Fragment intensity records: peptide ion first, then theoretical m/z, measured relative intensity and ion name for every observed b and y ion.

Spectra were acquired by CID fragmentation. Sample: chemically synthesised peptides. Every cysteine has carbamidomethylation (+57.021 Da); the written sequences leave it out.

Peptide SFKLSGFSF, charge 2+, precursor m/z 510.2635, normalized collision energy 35
854.441 -> I=680 "b8"
785.419 -> I=1000 "y7"
767.409 -> I=780 "b7"
657.324 -> I=260 "y6"
620.340 -> I=150 "b6"
563.319 -> I=450 "b5"
544.240 -> I=170 "y5"
476.287 -> I=230 "b4"
466.747 -> I=30 "y8(2+)"
457.208 -> I=210 "y4"
427.724 -> I=160 "b8(2+)"
400.187 -> I=60 "y3"
384.208 -> I=10 "b7(2+)"
363.203 -> I=90 "b3"
253.118 -> I=650 "y2"
235.108 -> I=350 "b2"
166.086 -> I=340 "y1"

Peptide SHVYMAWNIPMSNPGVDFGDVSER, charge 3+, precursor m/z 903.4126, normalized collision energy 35
1606.717 -> I=90 "y15"
1531.682 -> I=70 "b13"
1417.639 -> I=20 "b12"
1378.623 -> I=20 "y13"
1330.607 -> I=30 "b11"
1291.591 -> I=40 "y12"
1267.559 -> I=30 "b23(2+)"
1242.570 -> I=10 "y22(2+)"
1203.038 -> I=20 "b22(2+)"
1177.548 -> I=310 "y11"
1159.522 -> I=90 "b21(2+)"
1111.504 -> I=20 "y20(2+)"
1102.514 -> I=500 "b9"
1080.496 -> I=50 "y10"
1052.474 -> I=30 "b19(2+)"
1045.984 -> I=20 "y19(2+)"
1023.474 -> I=70 "y9"
1010.465 -> I=50 "y18(2+)"
989.430 -> I=120 "b8"
950.429 -> I=40 "b17(2+)"
924.406 -> I=230 "y8"
917.425 -> I=20 "y17(2+)"
892.916 -> I=180 "b16(2+)"
875.387 -> I=90 "b7"
860.404 -> I=190 "y16(2+)"
843.382 -> I=40 "b15(2+)"
814.871 -> I=30 "b14(2+)"
809.379 -> I=100 "y7"
803.862 -> I=1000 "y15(2+)"
766.345 -> I=120 "b13(2+)"
709.323 -> I=50 "b12(2+)"
689.308 -> I=60 "b6"
665.807 -> I=10 "b11(2+)"
662.310 -> I=120 "y6"
646.299 -> I=30 "y12(2+)"
618.270 -> I=20 "b5"
605.289 -> I=30 "y5"
600.287 -> I=10 "b10(2+)"
589.278 -> I=160 "y11(2+)"
551.761 -> I=60 "b9(2+)"
495.219 -> I=20 "b8(2+)"
490.262 -> I=30 "y4"
487.230 -> I=10 "b4"
391.194 -> I=40 "y3"

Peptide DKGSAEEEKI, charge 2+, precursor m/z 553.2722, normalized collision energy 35
974.443 -> I=183 "b9"
862.415 -> I=915 "y8"
846.348 -> I=537 "b8"
805.394 -> I=122 "y7"
718.362 -> I=256 "y6"
717.305 -> I=342 "b7"
647.325 -> I=110 "y5"
588.262 -> I=146 "b6"
518.282 -> I=195 "y4"
495.759 -> I=1000 "y9(2+)"
487.725 -> I=329 "b9(2+)"
459.220 -> I=85 "b5"
431.711 -> I=37 "y8(2+)"
423.677 -> I=24 "b8(2+)"
403.201 -> I=12 "y7(2+)"
389.239 -> I=183 "y3"
388.183 -> I=73 "b4"
301.151 -> I=37 "b3"
260.197 -> I=122 "y2"
244.129 -> I=159 "b2"
230.114 -> I=12 "b5(2+)"

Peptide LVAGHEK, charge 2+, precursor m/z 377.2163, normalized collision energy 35
640.341 -> I=70 "y6"
607.320 -> I=30 "b6"
541.273 -> I=1000 "y5"
478.277 -> I=50 "b5"
470.236 -> I=70 "y4"
413.214 -> I=30 "y3"
320.674 -> I=40 "y6(2+)"
284.197 -> I=40 "b3"
276.155 -> I=20 "y2"
271.140 -> I=20 "y5(2+)"
213.160 -> I=280 "b2"

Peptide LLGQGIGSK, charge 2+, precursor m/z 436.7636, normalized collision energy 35
759.436 -> I=60 "y8"
646.352 -> I=1000 "y7"
589.330 -> I=30 "y6"
582.361 -> I=20 "b6"
461.272 -> I=60 "y5"
412.255 -> I=30 "b4"
404.250 -> I=10 "y4"
380.222 -> I=40 "y8(2+)"
291.166 -> I=50 "y3"
284.197 -> I=20 "b3"
227.175 -> I=280 "b2"

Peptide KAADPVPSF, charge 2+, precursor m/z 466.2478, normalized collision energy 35
766.409 -> I=90 "b8"
582.325 -> I=1000 "b6"
546.292 -> I=30 "y5"
386.203 -> I=40 "b4"
383.708 -> I=20 "b8(2+)"
350.171 -> I=890 "y3"
340.192 -> I=20 "b7(2+)"
253.118 -> I=20 "y2"
166.086 -> I=40 "y1"

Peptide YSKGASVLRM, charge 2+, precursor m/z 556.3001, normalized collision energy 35
948.530 -> I=30 "y9"
861.497 -> I=80 "y8"
806.441 -> I=30 "b8"
733.403 -> I=1000 "y7"
693.357 -> I=30 "b7"
676.381 -> I=160 "y6"
605.344 -> I=250 "y5"
594.288 -> I=20 "b6"
518.312 -> I=90 "y4"
507.256 -> I=80 "b5"
481.775 -> I=170 "b9(2+)"
474.768 -> I=300 "y9(2+)"
436.219 -> I=40 "b4"
431.252 -> I=570 "y8(2+)"
419.243 -> I=80 "y3"
379.198 -> I=50 "b3"
306.159 -> I=50 "y2"
251.103 -> I=20 "b2"

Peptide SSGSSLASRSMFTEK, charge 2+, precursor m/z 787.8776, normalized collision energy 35
1428.642 -> I=846 "b14"
1400.684 -> I=77 "y13"
1343.662 -> I=500 "y12"
1299.600 -> I=539 "b13"
1256.630 -> I=231 "y11"
1198.552 -> I=1000 "b12"
1169.598 -> I=231 "y10"
1056.514 -> I=731 "y9"
1051.484 -> I=692 "b11"
985.477 -> I=539 "y8"
920.443 -> I=154 "b10"
898.445 -> I=154 "y7"
833.411 -> I=231 "b9"
744.362 -> I=539 "y14(2+)"
742.344 -> I=385 "y6"
714.825 -> I=192 "b14(2+)"
700.846 -> I=269 "y13(2+)"
677.310 -> I=77 "b8"
672.335 -> I=500 "y12(2+)"
655.312 -> I=231 "y5"
628.819 -> I=154 "y11(2+)"
599.780 -> I=77 "b12(2+)"
590.278 -> I=115 "b7"
585.303 -> I=269 "y10(2+)"
526.245 -> I=115 "b11(2+)"
524.271 -> I=423 "y4"
519.241 -> I=77 "b6"
460.725 -> I=77 "b10(2+)"
449.726 -> I=38 "y7(2+)"
406.157 -> I=77 "b5"
377.203 -> I=461 "y3"
276.155 -> I=192 "y2"
232.093 -> I=38 "b3"

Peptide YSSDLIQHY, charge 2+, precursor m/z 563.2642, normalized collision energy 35
962.458 -> I=170 "y8"
944.447 -> I=100 "b8"
875.426 -> I=1000 "y7"
807.388 -> I=70 "b7"
788.394 -> I=170 "y6"
679.330 -> I=180 "b6"
673.367 -> I=200 "y5"
481.733 -> I=30 "y8(2+)"
472.727 -> I=110 "b8(2+)"
453.162 -> I=160 "b4"
447.199 -> I=280 "y3"
438.217 -> I=60 "y7(2+)"
338.135 -> I=10 "b3"
337.187 -> I=10 "y5(2+)"
319.140 -> I=430 "y2"
251.103 -> I=310 "b2"
182.081 -> I=20 "y1"

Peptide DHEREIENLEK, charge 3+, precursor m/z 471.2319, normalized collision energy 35
1023.449 -> I=64 "b8"
909.406 -> I=43 "b7"
874.452 -> I=21 "y7"
780.363 -> I=64 "b6"
745.409 -> I=64 "y6"
667.279 -> I=64 "b5"
648.831 -> I=43 "y10(2+)"
633.291 -> I=638 "b10(2+)"
632.325 -> I=213 "y5"
580.301 -> I=1000 "y9(2+)"
568.770 -> I=319 "b9(2+)"
515.780 -> I=149 "y8(2+)"
512.228 -> I=596 "b8(2+)"
503.282 -> I=425 "y4"
455.207 -> I=234 "b7(2+)"
437.729 -> I=21 "y7(2+)"
390.685 -> I=170 "b6(2+)"
389.239 -> I=43 "y3"
382.136 -> I=128 "b3"
334.143 -> I=149 "b5(2+)"
276.155 -> I=64 "y2"
269.622 -> I=43 "b4(2+)"
253.093 -> I=404 "b2"
147.113 -> I=128 "y1"

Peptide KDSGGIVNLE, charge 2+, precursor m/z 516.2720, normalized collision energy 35
884.484 -> I=890 "b9"
788.415 -> I=40 "y8"
771.400 -> I=730 "b8"
701.383 -> I=30 "y7"
657.357 -> I=1000 "b7"
644.361 -> I=30 "y6"
587.340 -> I=40 "y5"
558.288 -> I=800 "b6"
474.256 -> I=570 "y4"
445.204 -> I=70 "b5"
442.745 -> I=910 "b9(2+)"
388.183 -> I=30 "b4"
386.203 -> I=160 "b8(2+)"
375.187 -> I=500 "y3"
331.161 -> I=40 "b3"
329.182 -> I=20 "b7(2+)"
261.145 -> I=400 "y2"
244.129 -> I=40 "b2"
148.060 -> I=90 "y1"